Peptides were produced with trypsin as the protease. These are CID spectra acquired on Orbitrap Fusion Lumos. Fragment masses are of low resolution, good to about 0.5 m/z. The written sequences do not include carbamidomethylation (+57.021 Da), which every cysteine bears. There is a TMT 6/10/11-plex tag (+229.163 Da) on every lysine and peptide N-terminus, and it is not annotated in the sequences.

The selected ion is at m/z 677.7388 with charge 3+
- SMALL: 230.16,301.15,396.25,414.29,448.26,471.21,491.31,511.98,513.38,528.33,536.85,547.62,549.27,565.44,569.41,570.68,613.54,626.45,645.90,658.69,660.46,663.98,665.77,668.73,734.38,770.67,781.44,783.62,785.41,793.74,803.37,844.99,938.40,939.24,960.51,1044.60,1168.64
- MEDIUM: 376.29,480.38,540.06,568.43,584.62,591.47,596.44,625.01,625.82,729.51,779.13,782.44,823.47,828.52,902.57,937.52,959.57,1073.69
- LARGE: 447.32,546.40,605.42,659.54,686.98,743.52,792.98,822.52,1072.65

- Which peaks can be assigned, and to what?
  y1 +K (376.29), y2 +A (447.32), y3 +V (546.40), y4 +L (659.54), y5 +Y (822.52), y8 2+ +GIH (565.44), y14 2+ (844.99), b6 (803.37), b7 +V (902.57), b10 2+ +GIH (605.42), b11 2+ +Y (686.98), b12 2+ +L (743.52), b13 2+ +V (792.98), b14 2+ +A (828.52), b6-H2O (785.41), b8 2+ or y6 2+ (480.38), y6 or b8 (959.57), y7 or b9 (1072.65), y2 13C (448.26), y4 13C (660.46), y5 13C (823.47)

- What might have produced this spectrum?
  IGQTSSVGIHYLVAK (99%)

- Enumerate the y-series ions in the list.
  y1, y2, y3, y4, y5, y8 and y14.

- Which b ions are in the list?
  b6, b7, b10, b11, b12, b13 and b14.

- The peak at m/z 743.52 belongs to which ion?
  The peak at m/z 743.52 is b12 2+: the first 12 residues (IGQTSSVGIHYL), charge 2+.

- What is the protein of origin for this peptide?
  SWI/SNF-related matrix-associated actin-dependent regulator of chromatin subfamily A-like protein 1 (SMARCAL1, Q9NZC9), residues 821 to 835.